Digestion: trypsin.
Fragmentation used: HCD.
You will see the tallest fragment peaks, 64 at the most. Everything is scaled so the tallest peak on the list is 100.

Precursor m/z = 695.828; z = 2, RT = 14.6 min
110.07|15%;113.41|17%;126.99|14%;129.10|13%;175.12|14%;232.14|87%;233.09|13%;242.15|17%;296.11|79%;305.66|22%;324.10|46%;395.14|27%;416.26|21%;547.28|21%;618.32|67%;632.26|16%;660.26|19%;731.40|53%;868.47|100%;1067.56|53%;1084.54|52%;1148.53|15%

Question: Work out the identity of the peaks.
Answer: 175.12 (y1); 232.14 (y2); 547.28 (y5); 618.32 (y6); 731.40 (y7); 868.47 (y8); 1067.56 (y10); 324.10 (b2); 395.14 (b3); 660.26 (b5); 296.11 (a2); 632.26 (a5); 110.07 (immonium H)

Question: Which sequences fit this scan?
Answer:
1. C[+57.0215]YAQHIASIDGR (0.99)

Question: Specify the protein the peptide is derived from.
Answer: Mitochondrial carrier homolog 2 (Mtch2, Q791V5), residues 56 to 67.

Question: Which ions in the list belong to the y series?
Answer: y1, y2, y5, y6, y7, y8 and y10.